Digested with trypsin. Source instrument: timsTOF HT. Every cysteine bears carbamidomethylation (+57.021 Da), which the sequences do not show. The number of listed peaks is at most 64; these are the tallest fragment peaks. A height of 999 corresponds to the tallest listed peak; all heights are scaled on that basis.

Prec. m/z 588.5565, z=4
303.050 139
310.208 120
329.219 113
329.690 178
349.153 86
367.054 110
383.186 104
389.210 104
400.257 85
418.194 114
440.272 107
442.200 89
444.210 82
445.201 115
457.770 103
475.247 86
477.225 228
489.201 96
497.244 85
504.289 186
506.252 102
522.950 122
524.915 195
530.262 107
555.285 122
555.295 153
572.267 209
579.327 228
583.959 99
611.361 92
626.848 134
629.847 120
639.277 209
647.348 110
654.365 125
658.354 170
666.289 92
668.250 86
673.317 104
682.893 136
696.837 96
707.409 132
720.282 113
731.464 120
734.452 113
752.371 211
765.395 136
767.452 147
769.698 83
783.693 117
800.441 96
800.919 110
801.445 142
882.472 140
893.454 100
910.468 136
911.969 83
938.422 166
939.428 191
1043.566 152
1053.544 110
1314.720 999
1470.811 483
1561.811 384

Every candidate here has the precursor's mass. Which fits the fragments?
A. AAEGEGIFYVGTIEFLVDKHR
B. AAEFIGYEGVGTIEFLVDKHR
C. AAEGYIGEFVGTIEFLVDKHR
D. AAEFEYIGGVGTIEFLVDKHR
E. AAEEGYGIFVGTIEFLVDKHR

B, which is AAEFIGYEGVGTIEFLVDKHR. Tally of matched b and y ions: 9 for A, 13 for B, 9 for C, 10 for D and 9 for E.

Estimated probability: 99%
Peak annotations: y3 = 440.272 | y4 = 555.295 | y5 = 654.365 | y6 = 767.452 | y7++ = 457.770 | y8 = 1043.566 | y11 = 1314.720 | y12++ = 707.409 | y13 = 1470.811 | y14++ = 800.441 | y16++ = 910.468 | b7 = 752.371 | b9 = 938.422 | b9 isotope = 939.428